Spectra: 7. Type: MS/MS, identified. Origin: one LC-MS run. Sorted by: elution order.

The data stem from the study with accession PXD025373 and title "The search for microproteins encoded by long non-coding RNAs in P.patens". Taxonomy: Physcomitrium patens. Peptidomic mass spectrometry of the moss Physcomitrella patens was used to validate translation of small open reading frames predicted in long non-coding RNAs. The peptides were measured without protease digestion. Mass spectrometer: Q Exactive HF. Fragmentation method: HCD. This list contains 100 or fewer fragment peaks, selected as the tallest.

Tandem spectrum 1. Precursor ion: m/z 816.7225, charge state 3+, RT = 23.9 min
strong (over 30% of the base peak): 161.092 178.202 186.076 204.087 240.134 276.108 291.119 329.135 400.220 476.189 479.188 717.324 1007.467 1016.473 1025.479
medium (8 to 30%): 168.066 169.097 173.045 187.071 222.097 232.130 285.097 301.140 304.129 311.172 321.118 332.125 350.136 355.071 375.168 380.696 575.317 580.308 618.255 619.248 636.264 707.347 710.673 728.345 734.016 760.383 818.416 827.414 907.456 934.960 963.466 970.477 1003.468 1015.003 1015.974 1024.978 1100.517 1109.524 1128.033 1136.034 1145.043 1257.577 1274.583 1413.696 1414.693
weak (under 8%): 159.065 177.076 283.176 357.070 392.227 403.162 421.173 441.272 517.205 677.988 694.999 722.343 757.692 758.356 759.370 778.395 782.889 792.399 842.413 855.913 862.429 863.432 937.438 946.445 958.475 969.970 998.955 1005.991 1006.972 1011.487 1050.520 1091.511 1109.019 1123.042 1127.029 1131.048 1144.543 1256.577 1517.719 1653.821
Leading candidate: EGYANTPGDRNVKNPNYGTPAAAA
Match confidence: 0.90
Species: Physcomitrium patens
Interpreted peaks: 161.092 y2, 187.071 b2, 232.130 y3, 240.134 internal PAA, 311.172 internal PAAA, 332.125 b3-H2O, 350.136 b3, 375.168 internal PNY, 400.220 y5, 403.162 b4-H2O, 421.173 b4, 517.205 b5-H2O, 618.255 b6-H2O, 636.264 b6, 1005.991 y20-NH3++, 1015.974 b19-H2O++, 1024.978 b19++, 1100.517 b21-NH3++, 1109.019 b21++, 1123.042 y22-NH3++, 1136.034 b22-NH3++, 1144.543 b22++, 1256.577 b12-H2O, 1257.577 b12-H2O M+1, 1274.583 b12

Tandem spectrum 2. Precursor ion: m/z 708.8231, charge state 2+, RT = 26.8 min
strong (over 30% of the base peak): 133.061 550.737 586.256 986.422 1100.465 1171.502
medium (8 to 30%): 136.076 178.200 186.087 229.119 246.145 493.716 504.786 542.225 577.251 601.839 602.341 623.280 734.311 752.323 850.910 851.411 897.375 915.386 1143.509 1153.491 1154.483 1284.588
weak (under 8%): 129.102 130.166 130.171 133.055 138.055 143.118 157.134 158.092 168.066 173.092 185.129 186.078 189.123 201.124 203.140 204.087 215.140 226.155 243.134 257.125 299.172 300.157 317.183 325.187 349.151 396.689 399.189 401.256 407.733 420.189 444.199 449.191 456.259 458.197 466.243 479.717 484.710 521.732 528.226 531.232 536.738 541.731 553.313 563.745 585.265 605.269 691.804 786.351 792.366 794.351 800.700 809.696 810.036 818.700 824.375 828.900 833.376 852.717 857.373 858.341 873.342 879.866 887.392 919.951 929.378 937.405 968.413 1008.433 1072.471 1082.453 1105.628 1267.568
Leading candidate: EINHEEYANALN
Match confidence: 0.99
Species: Physcomitrium patens
Interpreted peaks: 133.061 y1, 136.076 immonium Y, 157.134 internal AL-CO, 158.092 internal AN-CO, 185.129 internal AL, 186.087 internal AN, 215.140 a2, 229.119 y2-NH3, 243.134 b2, 246.145 y2, 257.125 internal ANA, 299.172 y3-H2O, 300.157 y3-NH3, 317.183 y3, 349.151 internal YAN, 420.189 internal YANA, 449.191 b7-H2O++, 458.197 b7++, 484.710 b8-H2O++, 493.716 b8++, 521.732 y9-H2O++, 541.731 b9-H2O++, 542.225 b9-NH3++, 550.737 b9++, 577.251 b10-H2O++, 586.256 b10++, 605.269 b5-H2O, 623.280 b5, 734.311 b6-H2O, 752.323 b6, 887.392 a7, 897.375 b7-H2O, 915.386 b7, 968.413 b8-H2O, 986.422 b8, 1072.471 a9, 1082.453 b9-H2O, 1100.465 b9, 1143.509 a10, 1153.491 b10-H2O, 1154.483 b10-NH3, 1171.502 b10, 1267.568 b11-NH3, 1284.588 b11

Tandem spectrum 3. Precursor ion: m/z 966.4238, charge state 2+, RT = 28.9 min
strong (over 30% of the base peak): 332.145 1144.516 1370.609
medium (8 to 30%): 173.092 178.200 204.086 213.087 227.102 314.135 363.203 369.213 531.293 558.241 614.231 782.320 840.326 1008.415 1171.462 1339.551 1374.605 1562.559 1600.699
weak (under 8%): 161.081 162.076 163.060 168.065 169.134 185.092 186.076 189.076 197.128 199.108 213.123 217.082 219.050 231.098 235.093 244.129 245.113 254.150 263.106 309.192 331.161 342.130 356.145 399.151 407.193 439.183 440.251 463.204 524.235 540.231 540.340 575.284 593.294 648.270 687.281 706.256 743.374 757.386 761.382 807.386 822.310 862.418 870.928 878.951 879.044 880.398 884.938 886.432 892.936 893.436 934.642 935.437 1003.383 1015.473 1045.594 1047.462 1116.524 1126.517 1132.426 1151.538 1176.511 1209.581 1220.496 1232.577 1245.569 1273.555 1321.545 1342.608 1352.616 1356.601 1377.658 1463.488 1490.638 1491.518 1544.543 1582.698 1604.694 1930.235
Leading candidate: ETPPPAPAPEEEEPEPDT
Match confidence: 0.99
Species: Physcomitrium patens
Interpreted peaks: 213.087 b2-H2O, 217.082 y2-H2O, 231.098 b2, 235.093 y2, 314.135 y3-H2O, 332.145 y3, 342.130 internal EPD, 356.145 internal PEE, 363.203 internal PPPA, 407.193 b4-H2O, 439.183 internal PEPD, 524.235 internal PAPEE, 531.293 internal PPPAPA, 540.231 y5-H2O, 558.241 y5, 575.284 b6-H2O, 593.294 b6, 614.231 internal PEEEE, 687.281 y6, 743.374 b8-H2O, 761.382 b8, 1116.524 b11, 1171.462 y10, 1245.569 b12, 1321.545 y12-H2O, 1339.551 y12, 1356.601 b13-H2O, 1374.605 b13, 1582.698 b15-H2O, 1600.699 b15, 1604.694 y15

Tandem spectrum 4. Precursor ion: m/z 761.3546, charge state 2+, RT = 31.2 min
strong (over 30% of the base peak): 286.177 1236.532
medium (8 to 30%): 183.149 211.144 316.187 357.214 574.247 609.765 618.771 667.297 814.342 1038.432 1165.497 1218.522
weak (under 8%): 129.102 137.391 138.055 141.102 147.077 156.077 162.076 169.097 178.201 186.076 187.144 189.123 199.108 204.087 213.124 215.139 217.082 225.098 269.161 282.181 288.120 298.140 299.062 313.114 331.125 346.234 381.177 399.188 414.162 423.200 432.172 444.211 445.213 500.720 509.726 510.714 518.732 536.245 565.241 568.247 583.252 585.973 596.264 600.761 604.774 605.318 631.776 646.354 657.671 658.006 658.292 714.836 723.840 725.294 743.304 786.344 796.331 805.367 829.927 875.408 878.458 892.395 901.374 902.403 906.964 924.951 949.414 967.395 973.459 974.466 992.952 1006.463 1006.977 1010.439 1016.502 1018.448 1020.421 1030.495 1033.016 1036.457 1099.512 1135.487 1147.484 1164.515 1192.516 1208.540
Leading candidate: TPHSPPGMSGSEAPLG
Match confidence: 0.99
Interpreted peaks: 141.102 internal AP-CO, 169.097 internal AP, 183.149 internal PL-CO, 189.123 y2, 199.108 b2, 211.144 internal PL, 217.082 internal SE, 225.098 internal HS, 282.181 internal APL, 286.177 y3, 288.120 internal SEA, 298.140 internal EAP, 357.214 y4, 423.200 b4, 509.726 b11-H2O++, 518.732 b11++, 574.247 b12-H2O++, 583.252 b12++, 609.765 b13-H2O++, 618.771 b13++, 658.292 b14-H2O++, 667.297 b14++, 714.836 b15-H2O++, 723.840 b15++, 805.367 b8, 892.395 b9, 949.414 b10, 1018.448 b11-H2O, 1036.457 b11, 1099.512 y12, 1147.484 b12-H2O, 1165.497 b12, 1208.540 a13, 1218.522 b13-H2O, 1236.532 b13

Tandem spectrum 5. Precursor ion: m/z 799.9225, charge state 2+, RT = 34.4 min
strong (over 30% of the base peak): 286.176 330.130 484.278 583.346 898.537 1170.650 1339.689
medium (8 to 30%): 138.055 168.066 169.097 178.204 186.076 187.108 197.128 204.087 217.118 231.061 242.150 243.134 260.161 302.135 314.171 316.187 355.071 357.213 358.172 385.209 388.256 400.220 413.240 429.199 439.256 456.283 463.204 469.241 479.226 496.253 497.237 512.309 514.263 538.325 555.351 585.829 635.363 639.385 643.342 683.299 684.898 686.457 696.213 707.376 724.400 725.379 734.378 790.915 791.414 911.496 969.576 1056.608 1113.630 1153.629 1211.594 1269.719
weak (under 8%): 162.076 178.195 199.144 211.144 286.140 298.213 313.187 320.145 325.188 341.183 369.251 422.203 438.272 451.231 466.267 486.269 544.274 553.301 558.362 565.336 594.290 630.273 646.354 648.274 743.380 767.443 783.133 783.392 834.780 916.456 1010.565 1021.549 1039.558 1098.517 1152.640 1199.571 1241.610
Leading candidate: DDVVGGSAPDKGLKQL
Match confidence: 0.99
Species: Physcomitrium patens
Interpreted peaks: 169.097 internal AP, 199.144 internal VV, 231.061 b2, 242.150 y2-H2O, 243.134 y2-NH3, 260.161 y2, 302.135 a3, 313.187 internal VVGG, 314.171 internal DVV, 330.130 b3, 341.183 internal PDK, 388.256 y3, 429.199 b4, 558.362 y5, 585.829 y12++, 630.273 b7, 635.363 y13++, 639.385 internal PDKGLK, 683.299 b8-H2O, 684.898 y14++, 686.457 y6, 734.378 b15++, 790.915 precursor-H2O++, 791.414 precursor-NH3++, 898.537 y8, 969.576 y9, 1056.608 y10, 1098.517 b12, 1113.630 y11, 1152.640 y12-H2O, 1153.629 y12-NH3, 1170.650 y12, 1211.594 b13, 1269.719 y13, 1339.689 b14

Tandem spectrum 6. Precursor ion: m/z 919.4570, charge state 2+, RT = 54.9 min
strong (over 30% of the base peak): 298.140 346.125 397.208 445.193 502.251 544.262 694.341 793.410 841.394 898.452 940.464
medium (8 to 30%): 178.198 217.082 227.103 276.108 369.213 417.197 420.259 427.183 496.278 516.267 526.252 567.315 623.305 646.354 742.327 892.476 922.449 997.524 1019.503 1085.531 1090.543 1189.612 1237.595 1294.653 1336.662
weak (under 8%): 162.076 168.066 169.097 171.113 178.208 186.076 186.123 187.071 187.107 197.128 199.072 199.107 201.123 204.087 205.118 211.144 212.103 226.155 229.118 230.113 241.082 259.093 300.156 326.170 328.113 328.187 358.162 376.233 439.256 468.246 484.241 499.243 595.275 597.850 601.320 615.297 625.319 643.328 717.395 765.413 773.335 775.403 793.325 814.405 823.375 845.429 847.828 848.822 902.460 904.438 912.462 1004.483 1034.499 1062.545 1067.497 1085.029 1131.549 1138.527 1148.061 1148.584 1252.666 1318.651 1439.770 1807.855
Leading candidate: SEEVVPEAVPEAVPEAVS
Match confidence: 0.99
Interpreted peaks: 171.113 internal AV, 187.107 y2-H2O, 197.128 internal VP, 199.072 b2-H2O, 199.107 internal PE-CO, 201.123 internal EV-CO, 205.118 y2, 217.082 b2, 227.103 internal PE, 229.118 internal EV, 241.082 internal EE-H2O, 259.093 internal EE, 298.140 internal PEA, 300.156 internal EAV, 326.170 internal VPE, 328.113 b3-H2O, 328.187 internal EVV, 346.125 b3, 358.162 internal EEV, 397.208 internal VPEA, 417.197 a4, 427.183 b4-H2O, 445.193 b4, 484.241 y5-H2O, 502.251 y5, 516.267 a5, 526.252 b5-H2O, 544.262 b5, 601.320 y6, 623.305 b6-H2O, 841.394 b8, 898.452 y9, 912.462 a9, 922.449 b9-H2O, 940.464 b9, 997.524 y10, 1019.503 b10-H2O, 1237.595 b12, 1294.653 y13, 1318.651 b13-H2O, 1336.662 b13

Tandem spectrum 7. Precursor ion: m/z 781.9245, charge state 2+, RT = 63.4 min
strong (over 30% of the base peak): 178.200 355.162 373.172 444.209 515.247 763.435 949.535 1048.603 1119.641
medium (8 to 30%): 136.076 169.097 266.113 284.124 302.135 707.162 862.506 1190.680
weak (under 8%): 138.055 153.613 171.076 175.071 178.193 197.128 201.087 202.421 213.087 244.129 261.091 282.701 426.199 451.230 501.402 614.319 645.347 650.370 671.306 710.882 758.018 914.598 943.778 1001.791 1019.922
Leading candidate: [+42.0106]-ASTAAAVSVPTFTGLK
Match confidence: 0.99
Species: Physcomitrium patens
Interpreted peaks: 197.128 internal VP, 201.087 b2, 244.129 internal TAA, 284.124 b3-H2O, 302.135 b3, 355.162 b4-H2O, 373.172 b4, 426.199 b5-H2O, 444.209 b5, 515.247 b6, 614.319 b7, 763.435 y7, 862.506 y8, 949.535 y9, 1048.603 y10, 1119.641 y11, 1190.680 y12